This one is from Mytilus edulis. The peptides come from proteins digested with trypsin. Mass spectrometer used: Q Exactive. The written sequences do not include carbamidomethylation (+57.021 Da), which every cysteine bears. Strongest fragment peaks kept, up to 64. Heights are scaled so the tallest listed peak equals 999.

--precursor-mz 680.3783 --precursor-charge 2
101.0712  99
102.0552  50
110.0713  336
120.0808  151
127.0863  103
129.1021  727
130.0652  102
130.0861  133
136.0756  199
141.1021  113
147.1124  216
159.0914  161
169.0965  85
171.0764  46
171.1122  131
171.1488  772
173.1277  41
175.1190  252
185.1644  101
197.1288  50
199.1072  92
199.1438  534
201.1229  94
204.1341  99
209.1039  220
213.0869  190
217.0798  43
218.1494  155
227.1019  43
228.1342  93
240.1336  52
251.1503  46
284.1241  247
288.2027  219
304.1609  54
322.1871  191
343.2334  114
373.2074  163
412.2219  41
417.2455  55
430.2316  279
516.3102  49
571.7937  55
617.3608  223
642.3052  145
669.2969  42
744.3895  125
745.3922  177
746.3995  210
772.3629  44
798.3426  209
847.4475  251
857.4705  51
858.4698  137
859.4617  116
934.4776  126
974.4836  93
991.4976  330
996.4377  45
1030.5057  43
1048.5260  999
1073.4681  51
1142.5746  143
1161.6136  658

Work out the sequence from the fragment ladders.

Given a precursor m/z of 680.3783 and a charge of 2+, the neutral mass equals 1358.742 Da.

For the y series, read from the C-terminus and start from water plus a proton (19.018):
y1 175.1190: +156.1012 = R
y2 288.2027: +113.0837 = L/I
y3 417.2455: +129.0428 = E
y4 516.3102: +99.0647 = V
y5 617.3608: +101.0506 = T
y6 746.3995: +129.0387 = E
y7 847.4475: +101.0480 = T
y8 934.4776: +87.0301 = S
y9 991.4976: +57.0200 = G
y10 1048.5260: +57.0284 = G
y11 1161.6136: +113.0876 = L/I
From the last y ion to the intact peptide (MH+): 198.14 = tentatively V + V

These singly charged ions give only part of the sequence: [gap 198.14]LGGSTETVELR. Read L as L or I.

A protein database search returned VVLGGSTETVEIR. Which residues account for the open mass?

VV accounts for the 198.14 gap (calc. 198.137).
The peptide's calculated mass is 1358.741 Da.

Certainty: 0.99
Peak identities:
ion	m/z
y10	1048.53
a2	171.15
y11	1161.61
b2	199.14
y9	991.50
y1	175.12
y7	847.45
y5	617.36
y2	288.20
y6	746.40
internal-LG	171.11
y8	934.48
internal-TV	201.12
y9-NH3	974.48
internal-LGG	228.13
y3	417.25
E immonium	102.06
y4	516.31
y10-H2O	1030.51
internal-TV-CO	173.13
Probably co-isolated: AHLMSEEVPADWDSKPVK (3+, m/z 680.33): y1 147.11, b2 209.10, b3 322.19, y3 343.23, b6 669.30, b7 798.34, y7 859.46, y10 1142.57